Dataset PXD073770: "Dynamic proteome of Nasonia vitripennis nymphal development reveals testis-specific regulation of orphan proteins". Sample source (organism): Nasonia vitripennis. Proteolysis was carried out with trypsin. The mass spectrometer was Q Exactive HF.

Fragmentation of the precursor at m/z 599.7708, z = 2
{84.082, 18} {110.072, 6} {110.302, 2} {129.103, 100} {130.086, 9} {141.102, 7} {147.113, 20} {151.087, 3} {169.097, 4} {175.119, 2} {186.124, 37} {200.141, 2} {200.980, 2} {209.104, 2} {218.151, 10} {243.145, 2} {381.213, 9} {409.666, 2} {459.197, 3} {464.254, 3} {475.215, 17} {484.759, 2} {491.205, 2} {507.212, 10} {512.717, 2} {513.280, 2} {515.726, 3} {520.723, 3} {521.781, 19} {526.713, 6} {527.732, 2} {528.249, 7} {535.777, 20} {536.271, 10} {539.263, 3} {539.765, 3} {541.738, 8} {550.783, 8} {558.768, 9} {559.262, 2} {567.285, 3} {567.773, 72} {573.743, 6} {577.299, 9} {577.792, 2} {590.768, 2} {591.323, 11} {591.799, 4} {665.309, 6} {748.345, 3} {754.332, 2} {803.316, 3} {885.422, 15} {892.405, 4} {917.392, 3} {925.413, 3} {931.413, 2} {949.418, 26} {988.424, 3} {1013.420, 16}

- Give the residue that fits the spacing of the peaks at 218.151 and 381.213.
  That is a gap of 163.062, so it matches tyrosine (Y) (residue mass 163.063).

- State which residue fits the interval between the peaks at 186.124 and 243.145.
  The residue matching the gap of 57.021 is glycine (G), residue mass 57.021.

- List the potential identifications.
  {"GKGGSM[+15.9949]HM[+15.9949]YAK": "almost certain"}

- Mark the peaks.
  K-NH3 immonium: 84.082
H immonium: 110.072
y1-H2O: 129.103
y1-NH3: 130.086
y1: 147.113
b2-NH3: 169.097
b2: 186.124
y2-H2O: 200.141
y2: 218.151
b3: 243.145
y3: 381.213
b8(2+): 409.666
y4-CH4SO: 464.254
y9-CH4SO(2+): 475.215
b9(2+): 491.205
y9(2+): 507.212
b10(2+): 526.713
y4: 528.249
parent-CH4SO(2+): 567.773
parent-H2O(2+): 590.768
y5: 665.309
y6-CH4SO: 748.345
b8-CH4SO: 754.332
y8-CH4SO: 892.405
b9-CH4SO: 917.392
y9-CH4SO: 949.418
y9: 1013.420

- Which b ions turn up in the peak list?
  b2, b3, b8, b9 and b10.

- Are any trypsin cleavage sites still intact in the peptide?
  1, after K2.